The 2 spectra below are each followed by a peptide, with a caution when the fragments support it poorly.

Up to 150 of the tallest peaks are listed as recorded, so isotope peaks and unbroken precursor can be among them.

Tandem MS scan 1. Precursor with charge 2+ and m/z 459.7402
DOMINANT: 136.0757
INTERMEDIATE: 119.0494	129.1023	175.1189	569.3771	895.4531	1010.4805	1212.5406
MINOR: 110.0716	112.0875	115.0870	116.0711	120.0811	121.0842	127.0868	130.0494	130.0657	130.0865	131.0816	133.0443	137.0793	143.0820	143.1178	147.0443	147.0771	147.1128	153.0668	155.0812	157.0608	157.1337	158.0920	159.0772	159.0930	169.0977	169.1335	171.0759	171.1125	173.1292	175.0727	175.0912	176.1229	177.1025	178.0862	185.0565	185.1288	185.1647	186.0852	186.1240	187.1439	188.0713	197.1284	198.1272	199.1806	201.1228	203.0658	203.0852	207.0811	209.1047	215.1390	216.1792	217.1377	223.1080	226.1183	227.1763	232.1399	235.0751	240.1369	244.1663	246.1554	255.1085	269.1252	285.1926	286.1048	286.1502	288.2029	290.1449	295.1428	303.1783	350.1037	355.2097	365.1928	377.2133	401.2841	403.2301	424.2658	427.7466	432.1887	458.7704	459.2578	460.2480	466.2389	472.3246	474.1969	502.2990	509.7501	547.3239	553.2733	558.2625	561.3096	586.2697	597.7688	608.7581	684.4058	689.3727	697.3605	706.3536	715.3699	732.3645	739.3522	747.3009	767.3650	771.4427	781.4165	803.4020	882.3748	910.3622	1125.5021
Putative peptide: M(ox)SDPALIR
P(correct): 95%
Other candidates: none in contention
Elemental formula: C38H67N11O13S; Protein: pyridoxal 5'-phosphate synthase (glutamine hydrolyzing) (LOC100837310, I1H9F9); Species: Brachypodium distachyon
Peaks accounted for: 175.1189 y1, 288.2029 y2, 401.2841 y3, 472.3246 y4, 569.3771 y5, 285.1926 y5++, 684.4058 y6, 771.4427 y7, 235.0751 b2, 350.1037 b3, 158.0920 y1-NH3, 377.2133 y7-H2O++, 171.0759 b2-CH4SO, 286.1048 b3-CH4SO, 207.0811 a2, 112.0875 immonium R-NH3, 176.1229 y1 iso1

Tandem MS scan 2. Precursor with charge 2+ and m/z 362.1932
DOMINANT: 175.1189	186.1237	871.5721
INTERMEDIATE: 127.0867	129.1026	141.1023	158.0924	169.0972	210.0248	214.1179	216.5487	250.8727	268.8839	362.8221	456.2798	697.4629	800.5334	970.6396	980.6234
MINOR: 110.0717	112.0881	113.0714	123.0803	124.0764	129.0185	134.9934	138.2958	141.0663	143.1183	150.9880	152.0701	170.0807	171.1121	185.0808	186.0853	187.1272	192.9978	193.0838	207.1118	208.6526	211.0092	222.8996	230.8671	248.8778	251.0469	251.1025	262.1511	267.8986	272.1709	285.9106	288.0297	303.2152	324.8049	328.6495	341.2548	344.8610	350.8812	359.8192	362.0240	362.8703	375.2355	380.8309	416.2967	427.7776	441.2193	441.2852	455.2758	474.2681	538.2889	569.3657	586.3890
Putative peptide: unknown

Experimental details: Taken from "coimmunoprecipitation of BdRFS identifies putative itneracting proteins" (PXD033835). Origin (species): Brachypodium distachyon. Experimental condition: material: leaf; health: healthy; extract: co-immunoprecipitation eluate, in-gel trypsin digest. Protein digestion was performed with trypsin. The instrument in this experiment was Q Exactive HF. Fragment m/z values are singly charged equivalents where a charge could be assigned, and as recorded otherwise.